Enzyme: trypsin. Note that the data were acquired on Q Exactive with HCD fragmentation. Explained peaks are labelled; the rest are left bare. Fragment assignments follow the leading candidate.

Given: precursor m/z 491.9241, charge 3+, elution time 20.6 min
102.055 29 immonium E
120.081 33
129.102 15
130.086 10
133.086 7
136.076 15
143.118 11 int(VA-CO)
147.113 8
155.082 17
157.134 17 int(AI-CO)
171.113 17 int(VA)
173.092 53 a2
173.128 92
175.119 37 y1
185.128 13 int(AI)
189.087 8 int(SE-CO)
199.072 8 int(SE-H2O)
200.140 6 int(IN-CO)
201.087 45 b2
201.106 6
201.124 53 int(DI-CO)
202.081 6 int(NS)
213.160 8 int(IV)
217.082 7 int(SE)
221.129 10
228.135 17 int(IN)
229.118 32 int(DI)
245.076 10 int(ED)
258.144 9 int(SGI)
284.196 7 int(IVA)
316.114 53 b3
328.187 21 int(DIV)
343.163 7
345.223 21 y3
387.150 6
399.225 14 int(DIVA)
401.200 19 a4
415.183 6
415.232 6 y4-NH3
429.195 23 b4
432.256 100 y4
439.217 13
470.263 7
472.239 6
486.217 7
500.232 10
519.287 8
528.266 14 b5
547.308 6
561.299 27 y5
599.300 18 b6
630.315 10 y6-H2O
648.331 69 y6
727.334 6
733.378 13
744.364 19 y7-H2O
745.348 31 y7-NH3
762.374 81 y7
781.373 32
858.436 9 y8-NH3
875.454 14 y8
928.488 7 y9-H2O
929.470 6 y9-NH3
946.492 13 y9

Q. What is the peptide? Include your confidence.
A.
* AEDIVAINSESGIR [99%]